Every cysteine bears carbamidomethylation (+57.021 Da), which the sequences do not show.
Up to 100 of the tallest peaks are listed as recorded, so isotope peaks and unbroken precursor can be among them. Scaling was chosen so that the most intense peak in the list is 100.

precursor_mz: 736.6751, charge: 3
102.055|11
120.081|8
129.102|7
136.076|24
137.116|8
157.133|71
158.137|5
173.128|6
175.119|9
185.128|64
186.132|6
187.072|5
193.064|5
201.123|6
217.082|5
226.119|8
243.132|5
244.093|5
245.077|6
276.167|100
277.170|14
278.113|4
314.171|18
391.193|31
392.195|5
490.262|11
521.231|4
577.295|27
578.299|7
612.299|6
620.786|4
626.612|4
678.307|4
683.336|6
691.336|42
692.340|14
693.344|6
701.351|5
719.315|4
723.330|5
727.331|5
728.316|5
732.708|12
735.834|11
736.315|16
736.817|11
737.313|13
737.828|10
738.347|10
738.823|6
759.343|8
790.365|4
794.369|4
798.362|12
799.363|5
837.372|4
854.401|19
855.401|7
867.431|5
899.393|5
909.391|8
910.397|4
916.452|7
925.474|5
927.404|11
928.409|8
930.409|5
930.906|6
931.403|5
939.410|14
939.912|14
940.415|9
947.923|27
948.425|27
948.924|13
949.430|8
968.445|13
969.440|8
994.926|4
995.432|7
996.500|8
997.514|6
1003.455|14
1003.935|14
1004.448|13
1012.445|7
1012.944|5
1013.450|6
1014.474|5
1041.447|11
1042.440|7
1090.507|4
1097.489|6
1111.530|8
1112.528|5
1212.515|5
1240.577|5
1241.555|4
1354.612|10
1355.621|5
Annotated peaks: y2 276.167, a2 157.133, b2 185.128, y6 691.336, y3 391.193, y16 2+ 947.923, y16 2+ isotope 948.425, y5 577.295, immonium Y 136.076, y7 854.401, b3 314.171, y16-NH3 2+ 939.410, y2 isotope 277.170, y17-NH3 2+ 1003.935, y6 isotope 692.340, y16-NH3 2+ isotope 939.912, y16 2+ 2nd isotope 948.924, y8 968.445, y4 490.262, immonium E 102.055, b12 1354.612, y1 175.119, y16-NH3 2+ 2nd isotope 940.415, b9 996.500, y8 isotope 969.440, PQ internal 226.119, b13 2+ 759.343, y16 2+ 3rd isotope 949.430, b10 1111.530, y7 isotope 855.401, y17 2+ 1012.445, y5 isotope 578.299, y9 1097.489, b2 isotope 186.132, y6 2nd isotope 693.344, PQKEEA internal 683.336, DE internal 245.077, y17 2+ 2nd isotope 1013.450, PQKEE internal 612.299, b12 isotope 1355.621, a2 isotope 158.137, b11 1240.577, N[+0.9840]T internal 217.082, y17 2+ isotope 1012.944, y3 isotope 392.195, IE internal 243.132, AD internal 187.072, EN internal 244.093, b10 isotope 1112.528, y15 2+ 899.393, y10 1212.515, b11 2+ 620.786, y7-NH3 837.372, NY internal 278.113
Peptide candidates:
* AIEPQKEEADENYNSVN[+0.9840]TR (very high)
Elemental formula: C91H142N26O38
Mass error: +2.6 ppm
Share of listed intensity explained: 70%
Bond coverage: 13 of 18
Protein: Syntaxin-4 (STX4, Q12846)
Residues: 103-121
Taxon: Homo sapiens
Order not fixed by the main ion series: A1-I2, Q5-A9

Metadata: Derived from Homo sapiens. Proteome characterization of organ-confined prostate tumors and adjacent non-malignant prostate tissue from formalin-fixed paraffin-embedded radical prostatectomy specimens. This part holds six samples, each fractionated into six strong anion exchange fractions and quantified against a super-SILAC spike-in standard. Sample details: material: prostate tissue, FFPE radical prostatectomy; extract: whole cell protein extract, FASP digest; method: super-SILAC spike-in, SAX fractionation, Q Exactive. The protease here was trypsin. Fragmentation was carried out by HCD.